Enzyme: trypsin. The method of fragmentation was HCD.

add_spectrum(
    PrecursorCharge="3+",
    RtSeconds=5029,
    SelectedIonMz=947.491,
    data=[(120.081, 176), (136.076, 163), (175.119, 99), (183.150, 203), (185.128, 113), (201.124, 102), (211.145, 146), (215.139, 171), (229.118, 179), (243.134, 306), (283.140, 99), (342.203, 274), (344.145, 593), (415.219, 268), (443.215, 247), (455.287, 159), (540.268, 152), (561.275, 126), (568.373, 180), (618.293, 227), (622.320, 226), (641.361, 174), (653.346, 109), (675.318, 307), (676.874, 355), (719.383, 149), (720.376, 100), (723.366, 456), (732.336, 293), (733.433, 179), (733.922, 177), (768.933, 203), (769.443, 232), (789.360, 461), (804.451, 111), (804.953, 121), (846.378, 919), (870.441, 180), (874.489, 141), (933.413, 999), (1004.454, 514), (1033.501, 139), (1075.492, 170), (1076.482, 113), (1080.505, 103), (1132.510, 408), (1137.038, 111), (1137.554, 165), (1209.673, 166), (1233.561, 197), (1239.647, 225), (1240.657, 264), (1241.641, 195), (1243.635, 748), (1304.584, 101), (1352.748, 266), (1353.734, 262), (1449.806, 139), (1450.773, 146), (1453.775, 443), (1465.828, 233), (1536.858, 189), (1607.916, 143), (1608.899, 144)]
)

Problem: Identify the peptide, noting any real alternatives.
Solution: ELVLLLDEERAALAATGAASGGGGGGGGAGSR
Match confidence: 90%
Other contenders: LEVLLLDEERAALAATGAASGGGGGGGGAGSR, probability 5%
These differ by one swap of neighbours.

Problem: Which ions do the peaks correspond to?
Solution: 933.413 y13, 846.378 y12, 1004.454 y14, 789.360 y11, 1132.510 y16, 676.874 b12^2, 675.318 y9, 243.134 b2, 732.336 y10, 342.203 b3, 1352.748 b12, 1465.828 b13, 618.293 y8, 768.933 b14^2, 1233.561 y17, 1241.641 y29-17^2, 1536.858 b14, 568.373 b5, 229.118 internal LD, 641.361 b11^2, 215.139 a2, 1075.492 y15, 455.287 b4, 1607.916 b15, 874.489 b17-18^2, 561.275 y7, 804.953 b15^2 iso1, 185.128 internal AL, 1137.038 y27^2, 804.451 b15^2, 1080.505 y26^2, 201.124 internal LD-28, 1304.584 y18, 175.119 y1

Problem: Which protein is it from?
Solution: Coiled-coil domain-containing protein 85C (CCDC85C, A6NKD9), residues 146 to 177.